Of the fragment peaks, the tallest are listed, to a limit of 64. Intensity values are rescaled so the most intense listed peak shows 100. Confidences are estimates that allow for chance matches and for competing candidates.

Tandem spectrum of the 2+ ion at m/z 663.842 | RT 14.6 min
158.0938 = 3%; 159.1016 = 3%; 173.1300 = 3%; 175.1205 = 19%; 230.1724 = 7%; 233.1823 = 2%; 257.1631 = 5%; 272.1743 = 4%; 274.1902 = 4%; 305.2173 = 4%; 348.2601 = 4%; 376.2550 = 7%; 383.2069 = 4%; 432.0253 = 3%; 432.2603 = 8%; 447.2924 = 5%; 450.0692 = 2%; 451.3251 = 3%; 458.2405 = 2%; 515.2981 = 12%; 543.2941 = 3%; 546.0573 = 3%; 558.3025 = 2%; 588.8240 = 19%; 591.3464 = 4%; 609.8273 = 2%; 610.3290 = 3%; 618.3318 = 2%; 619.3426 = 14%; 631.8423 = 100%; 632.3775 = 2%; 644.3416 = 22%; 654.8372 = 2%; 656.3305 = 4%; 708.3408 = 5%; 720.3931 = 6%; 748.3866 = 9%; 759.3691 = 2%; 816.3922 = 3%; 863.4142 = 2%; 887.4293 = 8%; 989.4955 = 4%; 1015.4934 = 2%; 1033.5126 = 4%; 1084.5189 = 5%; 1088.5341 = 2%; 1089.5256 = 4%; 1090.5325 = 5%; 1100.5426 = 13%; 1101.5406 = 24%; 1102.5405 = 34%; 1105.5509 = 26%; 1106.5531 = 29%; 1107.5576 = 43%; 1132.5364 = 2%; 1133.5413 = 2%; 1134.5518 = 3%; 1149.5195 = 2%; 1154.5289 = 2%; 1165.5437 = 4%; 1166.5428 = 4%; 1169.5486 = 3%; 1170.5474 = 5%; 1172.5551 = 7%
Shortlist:
- [+304.2071]-AAGDEM[+15.9949]GTVR, 0.99
Modified residues: a TMTpro tag on the N-terminus and oxidation on M6; Chemical formula: C47[13C]7H92N14[15N]2O20S; Cleavages seen: 7 of 9; Protein: Serine/threonine-protein kinase 4 (Stk4, Q9JI11); Taxon: Mus musculus; Order not fixed by the main ion series: G3-D4, G7-T8
Fragment assignments: y1-NH3+ (158.0938), y1+ (175.1205), y2-NH3+ (257.1631), y2+ (274.1902), whole tag (305.2173), a1+ (348.2601), b1+ (376.2550), y4+ (432.2603), b2+ (447.2924), y5-CH4SO+ (515.2981), a4+ (591.3464), b4+ (619.3426), parent-CH4SO++ (631.8423), y6-CH4SO+ (644.3416), parent-H2O++ (654.8372), y6+ (708.3408), a5+ (720.3931), b5+ (748.3866), y7-CH4SO+ (759.3691), y8-CH4SO+ (816.3922), y9-CH4SO+ (887.4293), b8-CH4SO+ (989.4955), b9-H2O+ (1134.5518)

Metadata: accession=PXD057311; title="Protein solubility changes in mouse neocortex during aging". Sample origin: Mus musculus. Recorded for this sample: run type: fraction series; material: neocortex; fraction: basic pH fraction 30. The digesting enzyme was trypsin. The mass spectrometer used was Orbitrap Exploris 480, with HCD as the fragmentation method.